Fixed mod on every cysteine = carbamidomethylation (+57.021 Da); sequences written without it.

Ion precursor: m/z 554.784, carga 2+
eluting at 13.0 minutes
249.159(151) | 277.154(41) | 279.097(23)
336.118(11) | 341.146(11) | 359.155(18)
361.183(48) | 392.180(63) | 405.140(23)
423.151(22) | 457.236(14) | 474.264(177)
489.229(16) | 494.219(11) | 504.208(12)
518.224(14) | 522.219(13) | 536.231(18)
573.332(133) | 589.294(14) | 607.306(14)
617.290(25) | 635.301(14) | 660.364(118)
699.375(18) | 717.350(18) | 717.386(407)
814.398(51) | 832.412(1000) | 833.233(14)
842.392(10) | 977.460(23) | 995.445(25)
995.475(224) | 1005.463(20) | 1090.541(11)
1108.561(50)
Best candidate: LYDGSVIADR - 99%
Modifications: none
Molecular formula: C48H77N13O17
Calculated monoisotopic mass: 1107.5560 Da
Protein: Peptidase M42 family protein (Amuc_0867, B2UQG5)
Protein positions: 256-265
Measured neutral mass: 1107.553 Da
Annotated peaks:
m/z 249.159: a2
m/z 277.154: b2
m/z 279.097: YD internal
m/z 336.118: YDG internal
m/z 359.155: DGSV internal
m/z 361.183: y3
m/z 392.180: b3
m/z 423.151: YDGS internal
m/z 457.236: y4-NH3
m/z 474.264: y4
m/z 518.224: b5-H2O
m/z 536.231: b5
m/z 573.332: y5
m/z 607.306: a6
m/z 617.290: b6-H2O
m/z 635.301: b6
m/z 660.364: y6
m/z 699.375: y7-H2O
m/z 717.386: y7
m/z 814.398: y8-H2O
m/z 832.412: y8
m/z 977.460: y9-H2O
m/z 995.475: y9
m/z 1108.561: prec

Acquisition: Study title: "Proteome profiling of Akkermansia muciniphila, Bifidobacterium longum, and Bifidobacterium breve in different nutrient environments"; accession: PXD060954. Organism: Akkermansia muciniphila ATCC BAA-835. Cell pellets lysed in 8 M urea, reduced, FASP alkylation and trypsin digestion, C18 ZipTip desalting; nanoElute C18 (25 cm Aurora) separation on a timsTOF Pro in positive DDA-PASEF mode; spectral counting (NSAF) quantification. Sample details: strain: ATCC BAA-835; treatment: monoculture; medium: BHI base medium; material: cell pellet; time: 24 h. Cleaved with trypsin. Spectrometer: timsTOF Pro.